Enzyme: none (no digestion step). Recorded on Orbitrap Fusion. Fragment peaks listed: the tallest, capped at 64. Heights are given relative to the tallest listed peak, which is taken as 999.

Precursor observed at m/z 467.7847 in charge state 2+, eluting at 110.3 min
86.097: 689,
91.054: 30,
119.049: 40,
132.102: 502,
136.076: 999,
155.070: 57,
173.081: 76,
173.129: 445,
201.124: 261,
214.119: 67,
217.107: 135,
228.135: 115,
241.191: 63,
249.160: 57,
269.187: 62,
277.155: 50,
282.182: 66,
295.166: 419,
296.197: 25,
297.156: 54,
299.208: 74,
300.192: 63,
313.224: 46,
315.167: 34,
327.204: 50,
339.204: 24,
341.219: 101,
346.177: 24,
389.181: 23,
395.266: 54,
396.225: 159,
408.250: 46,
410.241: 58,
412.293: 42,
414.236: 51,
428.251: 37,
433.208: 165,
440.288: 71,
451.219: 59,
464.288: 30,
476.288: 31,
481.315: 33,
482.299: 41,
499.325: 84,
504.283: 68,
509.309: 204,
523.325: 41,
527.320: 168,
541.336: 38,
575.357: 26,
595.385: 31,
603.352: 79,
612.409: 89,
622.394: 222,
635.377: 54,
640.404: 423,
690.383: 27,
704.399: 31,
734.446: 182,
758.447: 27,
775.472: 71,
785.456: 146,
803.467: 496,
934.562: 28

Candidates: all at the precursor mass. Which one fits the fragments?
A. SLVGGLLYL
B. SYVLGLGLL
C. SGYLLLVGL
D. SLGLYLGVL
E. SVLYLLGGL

A.

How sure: secure
Peak assignments: 132.10 = y1, 295.17 = y2, 408.25 = y3, 635.38 = y6, 734.45 = y7, 201.12 = b2, 300.19 = b3, 414.24 = b5, 527.32 = b6, 640.40 = b7, 803.47 = b8, 277.16 = y2-H2O, 282.18 = b3-H2O, 339.20 = b4-H2O, 396.23 = b5-H2O, 509.31 = b6-H2O, 622.39 = b7-H2O, 785.46 = b8-H2O, 173.13 = a2, 499.33 = a6, 612.41 = a7, 775.47 = a8, 934.56 = parent, 214.12 = int VGG, 228.14 = int GGL, 327.20 = int LVGG, 341.22 = int GGLL, 86.10 = Imm-L/I, 136.08 = Imm-Y